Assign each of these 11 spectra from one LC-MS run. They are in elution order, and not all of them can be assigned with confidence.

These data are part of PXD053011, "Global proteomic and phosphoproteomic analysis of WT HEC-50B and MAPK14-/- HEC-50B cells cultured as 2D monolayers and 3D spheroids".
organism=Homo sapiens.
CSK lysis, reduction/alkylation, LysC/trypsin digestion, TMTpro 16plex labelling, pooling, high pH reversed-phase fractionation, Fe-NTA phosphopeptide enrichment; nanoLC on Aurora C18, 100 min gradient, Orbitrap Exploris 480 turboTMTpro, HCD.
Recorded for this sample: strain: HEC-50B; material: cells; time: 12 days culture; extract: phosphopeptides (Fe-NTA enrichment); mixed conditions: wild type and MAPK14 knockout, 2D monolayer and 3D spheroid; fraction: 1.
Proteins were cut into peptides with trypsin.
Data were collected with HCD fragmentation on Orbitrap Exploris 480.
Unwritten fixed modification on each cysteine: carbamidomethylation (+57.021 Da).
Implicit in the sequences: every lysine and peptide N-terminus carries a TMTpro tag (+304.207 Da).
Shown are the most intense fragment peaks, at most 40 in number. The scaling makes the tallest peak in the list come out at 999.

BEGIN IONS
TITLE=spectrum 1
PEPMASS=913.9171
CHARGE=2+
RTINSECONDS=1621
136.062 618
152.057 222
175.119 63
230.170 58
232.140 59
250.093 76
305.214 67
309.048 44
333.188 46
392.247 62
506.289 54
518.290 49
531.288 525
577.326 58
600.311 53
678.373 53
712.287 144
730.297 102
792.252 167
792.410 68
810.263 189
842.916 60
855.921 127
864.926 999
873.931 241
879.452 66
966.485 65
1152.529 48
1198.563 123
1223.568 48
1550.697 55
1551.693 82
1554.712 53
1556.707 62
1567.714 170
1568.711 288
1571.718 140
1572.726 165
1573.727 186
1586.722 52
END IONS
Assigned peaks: [(175.12, "y1 +R"), (232.14, "y2 +G"), (333.19, "y3 +T"), (531.29, "y5 +PT"), (392.25, "b1 +S"), (506.29, "b2 +N"), (577.33, "b3 +A"), (678.37, "b4 +T"), (792.41, "b5 +N"), (879.45, "b6 +S"), (966.49, "b7 +S"), (600.31, "y6-H3PO4"), (1152.53, "y11-H3PO4"), (1223.57, "y12-H3PO4"), (1198.56, "b9-H3PO4"), (864.93, "prec-H3PO4²⁺"), (305.21, "cleaved tag")]
Candidates, best first:
1) SNATNSSYS(ph)PTTGR, secure
Calculated mass: 1825.8168 Da | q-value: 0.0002 | Protein: Rho guanine nucleotide exchange factor TIAM1 (TIAM1, Q13009) | Neutral mass: 1825.820 Da

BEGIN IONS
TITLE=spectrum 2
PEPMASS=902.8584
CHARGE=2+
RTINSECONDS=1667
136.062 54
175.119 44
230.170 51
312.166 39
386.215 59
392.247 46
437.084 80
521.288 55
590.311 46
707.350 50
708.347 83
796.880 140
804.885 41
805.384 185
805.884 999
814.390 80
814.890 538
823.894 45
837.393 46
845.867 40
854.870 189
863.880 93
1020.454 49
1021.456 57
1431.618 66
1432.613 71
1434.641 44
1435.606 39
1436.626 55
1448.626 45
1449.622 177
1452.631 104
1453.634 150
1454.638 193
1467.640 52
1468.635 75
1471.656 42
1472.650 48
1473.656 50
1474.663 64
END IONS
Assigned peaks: [(175.12, "y1 +R"), (386.22, "y4 +GPG"), (707.35, "y7 +YGT"), (392.25, "b1 +S"), (521.29, "b2 +E"), (312.17, "y3-NH3"), (590.31, "b3-H3PO4")]
Candidates, best first:
1) SES(ph)GGS(ph)EYGTGPGR, probable
Calculated mass: 1803.7038 Da | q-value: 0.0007 | Protein: Chromodomain-helicase-DNA-binding protein 3 (CHD3, Q12873) | Neutral mass: 1803.702 Da

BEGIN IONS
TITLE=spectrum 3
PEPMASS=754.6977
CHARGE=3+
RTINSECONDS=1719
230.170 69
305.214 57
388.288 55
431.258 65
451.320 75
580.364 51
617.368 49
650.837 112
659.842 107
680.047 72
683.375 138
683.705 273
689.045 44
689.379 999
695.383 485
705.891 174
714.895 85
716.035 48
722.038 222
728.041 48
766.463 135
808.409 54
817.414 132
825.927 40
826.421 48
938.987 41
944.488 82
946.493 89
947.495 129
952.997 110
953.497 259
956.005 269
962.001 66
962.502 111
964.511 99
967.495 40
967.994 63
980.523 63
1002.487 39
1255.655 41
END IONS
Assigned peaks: [(451.32, "y1 +K"), (580.36, "y2 +E"), (766.46, "y4 +SV"), (964.51, "y6-H3PO4"), (617.37, "b3-H3PO4"), (946.49, "b7-H3PO4"), (722.04, "prec-H3PO4³⁺"), (305.21, "cleaved tag")]
Candidates, best first:
1) S(ph)RSGSQGRT(ph)DSVEK, outside chance
2) SRS(ph)GSQGRT(ph)DSVEK, outside chance
3) SRS(ph)GS(ph)QGRTDSVEK, outside chance
4) S(ph)RSGS(ph)QGRTDSVEK, outside chance
The site of the modification is ambiguous.
Neutral mass: 2261.071 Da

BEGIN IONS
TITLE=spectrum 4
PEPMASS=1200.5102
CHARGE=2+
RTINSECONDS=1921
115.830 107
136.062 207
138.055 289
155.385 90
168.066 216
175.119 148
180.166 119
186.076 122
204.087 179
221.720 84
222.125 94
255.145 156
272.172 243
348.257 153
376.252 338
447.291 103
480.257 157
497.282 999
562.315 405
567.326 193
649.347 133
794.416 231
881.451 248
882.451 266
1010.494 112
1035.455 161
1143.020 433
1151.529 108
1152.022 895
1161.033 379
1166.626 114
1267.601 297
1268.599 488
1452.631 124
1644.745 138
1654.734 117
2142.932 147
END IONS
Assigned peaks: [(175.12, "y1 +R"), (272.17, "y2 +P"), (497.28, "y5 +PGA"), (794.42, "y8 +PAE"), (881.45, "y9 +S"), (1010.49, "y10 +E"), (1267.60, "y13 +GAE"), (376.25, "b1 +A"), (447.29, "b2 +A"), (562.32, "b3 +D"), (649.35, "b4 +S"), (255.15, "y2-NH3"), (480.26, "y5-NH3"), (1452.63, "y15-NH3"), (1035.46, "b8-H3PO4"), (348.26, "a1"), (1151.53, "prec-H3PO4²⁺"), (882.45, "y9 13C")]
Candidates, best first:
1) AADSS(ph)DSDGAEESPAEPGAPR, favoured
2) AADSSDS(ph)DGAEESPAEPGAPR, outside chance
The site of the modification is ambiguous.
Protein: Intron Large complex component GCFC2 (GCFC2, P16383) | Neutral mass: 2399.006 Da

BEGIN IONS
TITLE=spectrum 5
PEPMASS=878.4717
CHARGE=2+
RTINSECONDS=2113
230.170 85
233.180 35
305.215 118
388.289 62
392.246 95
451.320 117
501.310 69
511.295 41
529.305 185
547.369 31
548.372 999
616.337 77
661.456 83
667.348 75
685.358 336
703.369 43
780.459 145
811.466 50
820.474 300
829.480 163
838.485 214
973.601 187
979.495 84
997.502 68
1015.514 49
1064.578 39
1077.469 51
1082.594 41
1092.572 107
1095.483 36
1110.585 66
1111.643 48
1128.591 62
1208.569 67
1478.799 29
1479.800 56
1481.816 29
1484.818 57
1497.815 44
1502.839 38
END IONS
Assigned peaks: [(451.32, "y1 +K"), (548.37, "y2 +P"), (661.46, "y3 +I"), (973.60, "y6 +PSQ"), (392.25, "b1 +S"), (529.31, "b2 +H"), (616.34, "b3 +S"), (1095.48, "b7"), (1208.57, "b8 +I"), (511.30, "b2-H2O"), (685.36, "b4-H3PO4"), (997.50, "b7-H3PO4"), (1077.47, "b7-H2O"), (1110.59, "b8-H3PO4"), (501.31, "a2"), (829.48, "prec-H3PO4²⁺"), (305.22, "cleaved tag")]
Candidates, best first:
1) SHSS(ph)PSQIPK, secure
Calculated mass: 1754.9213 Da | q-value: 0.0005 | Protein: Inactive tyrosine-protein kinase PEAK1 (PEAK1, Q9H792) | Neutral mass: 1754.929 Da

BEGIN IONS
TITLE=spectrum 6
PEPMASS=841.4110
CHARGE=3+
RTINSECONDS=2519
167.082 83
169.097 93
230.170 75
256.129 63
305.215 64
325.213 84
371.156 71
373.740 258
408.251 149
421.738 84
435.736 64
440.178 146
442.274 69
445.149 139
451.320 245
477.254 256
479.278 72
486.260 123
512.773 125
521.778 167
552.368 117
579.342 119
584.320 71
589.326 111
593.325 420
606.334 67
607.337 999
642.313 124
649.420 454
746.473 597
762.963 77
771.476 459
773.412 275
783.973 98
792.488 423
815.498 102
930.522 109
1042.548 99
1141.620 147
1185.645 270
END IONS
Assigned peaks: [(451.32, "y1 +K"), (552.37, "y2 +T"), (649.42, "y3 +P"), (325.21, "y3²⁺"), (746.47, "y4 +P"), (373.74, "y4²⁺"), (642.31, "y9²⁺"), (479.28, "b2 +SS"), (607.34, "b3 +Q"), (815.50, "y5-H3PO4"), (408.25, "y5-H3PO4²⁺"), (930.52, "y6-H3PO4"), (1185.65, "y9-H3PO4"), (593.33, "y9-H3PO4²⁺"), (589.33, "b3-H2O"), (773.41, "b5-H3PO4"), (1042.55, "b8-H3PO4"), (1141.62, "b9-H3PO4"), (579.34, "a3"), (169.10, "internal PA"), (256.13, "internal PAS"), (371.16, "internal PASD"), (305.22, "cleaved tag")]
Candidates, best first:
1) SSQPS(ph)PTAVPASDS(ph)PPTK, secure
Calculated mass: 2521.2000 Da | Protein: MAP7 domain-containing protein 1 (MAP7D1, Q3KQU3) | Neutral mass: 2521.211 Da

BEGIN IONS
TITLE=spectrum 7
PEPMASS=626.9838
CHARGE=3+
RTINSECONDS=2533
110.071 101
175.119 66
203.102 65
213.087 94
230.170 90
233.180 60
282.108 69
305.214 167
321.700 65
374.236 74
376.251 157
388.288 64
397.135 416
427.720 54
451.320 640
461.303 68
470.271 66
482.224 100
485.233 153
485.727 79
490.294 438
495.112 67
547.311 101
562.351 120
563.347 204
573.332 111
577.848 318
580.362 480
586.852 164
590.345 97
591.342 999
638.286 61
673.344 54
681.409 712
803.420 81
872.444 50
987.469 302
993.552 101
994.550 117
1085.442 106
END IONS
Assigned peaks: [(451.32, "y1 +K"), (580.36, "y2 +E"), (681.41, "y3 +T"), (376.25, "b1 +A"), (490.29, "b2 +N"), (591.34, "b3 +T"), (803.42, "b5 +PD"), (1085.44, "b7 +S(ph)D"), (562.35, "y2-H2O"), (573.33, "b3-H2O"), (872.44, "b6-H3PO4"), (987.47, "b7-H3PO4"), (563.35, "a3"), (213.09, "internal PD"), (495.11, "internal PDS(ph)D"), (305.21, "cleaved tag")]
Candidates, best first:
1) ANTPDS(ph)DITEK, secure
Calculated mass: 1877.9269 Da | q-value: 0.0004 | Protein: SWI/SNF-related matrix-associated actin-dependent regulator of chromatin subfamily A containing DEAD/H box 1 (SMARCAD1, Q9H4L7) | Neutral mass: 1877.930 Da

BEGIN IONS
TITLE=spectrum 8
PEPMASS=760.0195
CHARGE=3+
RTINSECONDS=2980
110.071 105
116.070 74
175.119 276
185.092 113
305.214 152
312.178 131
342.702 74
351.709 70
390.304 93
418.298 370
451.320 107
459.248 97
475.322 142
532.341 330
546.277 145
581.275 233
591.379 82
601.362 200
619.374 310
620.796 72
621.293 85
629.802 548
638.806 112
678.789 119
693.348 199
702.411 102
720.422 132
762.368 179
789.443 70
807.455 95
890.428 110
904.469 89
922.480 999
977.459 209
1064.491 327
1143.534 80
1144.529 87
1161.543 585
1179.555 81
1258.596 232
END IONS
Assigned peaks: [(175.12, "y1 +R"), (312.18, "y2 +H"), (459.25, "y3 +F"), (546.28, "y4 +S"), (693.35, "y5 +F"), (678.79, "y11²⁺"), (418.30, "b1 +L"), (475.32, "b2 +G"), (532.34, "b3 +G"), (619.37, "b4 +S"), (720.42, "b5 +T"), (807.46, "b6 +S"), (922.48, "b7 +D"), (762.37, "y6-H3PO4"), (890.43, "y7-H3PO4"), (977.46, "y8-H3PO4"), (1064.49, "y9-H3PO4"), (1161.54, "y10-H3PO4"), (581.28, "y10-H3PO4²⁺"), (1258.60, "y11-H3PO4"), (629.80, "y11-H3PO4²⁺"), (601.36, "b4-H2O"), (702.41, "b5-H2O"), (789.44, "b6-H2O"), (904.47, "b7-H2O"), (390.30, "a1"), (591.38, "a4"), (185.09, "internal PS"), (110.07, "imm(H)"), (305.21, "cleaved tag")]
Candidates, best first:
1) LGGSTSDPPSSQS(ph)FSFHR, secure
Calculated mass: 2277.0388 Da | Protein: Beta-1-syntrophin (SNTB1, Q13884) | Neutral mass: 2277.037 Da

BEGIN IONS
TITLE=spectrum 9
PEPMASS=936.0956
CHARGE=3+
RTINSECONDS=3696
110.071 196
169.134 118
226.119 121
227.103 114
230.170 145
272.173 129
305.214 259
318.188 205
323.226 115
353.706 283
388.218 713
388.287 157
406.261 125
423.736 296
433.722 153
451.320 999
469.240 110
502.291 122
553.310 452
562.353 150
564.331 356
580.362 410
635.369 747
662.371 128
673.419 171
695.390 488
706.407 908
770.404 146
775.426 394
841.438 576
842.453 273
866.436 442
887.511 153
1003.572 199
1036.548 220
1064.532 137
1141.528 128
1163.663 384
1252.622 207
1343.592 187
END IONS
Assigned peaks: [(451.32, "y1 +K"), (580.36, "y2 +E"), (695.39, "y3 +D"), (842.45, "y4 +F"), (406.26, "b1 +T"), (564.33, "b3 +SA"), (635.37, "b4 +A"), (706.41, "b5 +A"), (866.44, "b6 +C"), (1036.55, "b8 +AV"), (1252.62, "b10 +TD"), (562.35, "y2-H2O"), (1141.53, "y7-H3PO4"), (1343.59, "y9-H3PO4"), (305.21, "cleaved tag")]
Candidates, best first:
1) TSAAACAVTDLSDDS(ph)DFDEK, probable
2) TSAAACAVTDLS(ph)DDSDFDEK, outside chance
The site of the modification is ambiguous.
Calculated mass: 2805.2549 Da | Protein: Something about silencing protein 10 (UTP3, Q9NQZ2) | Neutral mass: 2805.265 Da

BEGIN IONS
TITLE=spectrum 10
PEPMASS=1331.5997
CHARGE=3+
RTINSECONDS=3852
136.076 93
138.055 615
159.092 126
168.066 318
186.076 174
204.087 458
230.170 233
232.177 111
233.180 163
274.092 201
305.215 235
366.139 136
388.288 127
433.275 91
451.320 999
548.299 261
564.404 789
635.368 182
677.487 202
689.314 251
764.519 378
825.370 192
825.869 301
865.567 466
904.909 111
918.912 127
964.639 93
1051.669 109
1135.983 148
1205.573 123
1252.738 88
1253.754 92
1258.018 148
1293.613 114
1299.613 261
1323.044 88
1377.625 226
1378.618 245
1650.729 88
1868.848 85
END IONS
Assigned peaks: [(451.32, "y1 +K"), (564.40, "y2 +L"), (677.49, "y3 +I"), (764.52, "y4 +S"), (865.57, "y5 +T"), (964.64, "y6 +V"), (1051.67, "y7 +S"), (1252.74, "y10 +GGS"), (433.28, "b1 +Q"), (548.30, "b2 +D"), (1205.57, "b7"), (1377.63, "b9 +GD"), (689.31, "b9²⁺"), (825.37, "b12²⁺ +TGN"), (136.08, "imm(Y)"), (159.09, "imm(W)"), (305.22, "cleaved tag"), (825.87, "b12²⁺ 13C"), (1378.62, "b9 13C")]
Candidates, best first:
1) QDRENEEGDTGNWYSS(ph)DEDEGGSSVTSILK, uncertain
2) QDRENEEGDTGNWYS(ph)SDEDEGGSSVTSILK, uncertain
3) QDRENEEGDTGNWY(ph)SSDEDEGGSSVTSILK, outside chance
The site of the modification is ambiguous.
Protein: Zinc finger CCCH domain-containing protein 4 (ZC3H4, Q9UPT8) | Neutral mass: 3991.777 Da

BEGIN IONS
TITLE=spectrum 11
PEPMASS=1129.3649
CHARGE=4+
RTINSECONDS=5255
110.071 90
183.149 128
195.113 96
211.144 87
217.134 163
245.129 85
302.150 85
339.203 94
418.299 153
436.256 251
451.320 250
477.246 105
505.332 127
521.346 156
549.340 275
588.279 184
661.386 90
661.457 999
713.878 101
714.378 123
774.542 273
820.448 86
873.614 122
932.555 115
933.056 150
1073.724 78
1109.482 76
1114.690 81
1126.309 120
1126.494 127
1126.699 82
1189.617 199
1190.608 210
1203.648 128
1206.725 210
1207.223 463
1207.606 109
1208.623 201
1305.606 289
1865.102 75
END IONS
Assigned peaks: [(451.32, "y1 +K"), (661.46, "y3 +PL"), (774.54, "y4 +L"), (873.61, "y5 +V"), (1073.72, "y7 +SI"), (932.56, "y14²⁺"), (1206.73, "y19²⁺"), (418.30, "b1 +L"), (505.33, "b2 +S"), (1305.61, "b9"), (661.39, "b4-H3PO4"), (183.15, "internal PL-CO"), (195.11, "internal PP"), (211.14, "internal PL"), (217.13, "internal PF-CO"), (245.13, "internal PF"), (302.15, "internal PFG"), (339.20, "internal QPL"), (436.26, "internal QPLP"), (549.34, "internal PPLQI"), (588.28, "internal PFGTGQ"), (110.07, "imm(H)"), (933.06, "y14²⁺ 13C"), (1207.22, "y19²⁺ 13C")]
Candidates, best first:
1) LSSS(ph)FGNLDPFGTGQPLPPLQIPQQTAQHSIVLPLK, uncertain
2) LSS(ph)SFGNLDPFGTGQPLPPLQIPQQTAQHSIVLPLK, uncertain
The site of the modification is ambiguous.
Protein: Protein transport protein Sec31A (SEC31A, O94979) | Neutral mass: 4513.430 Da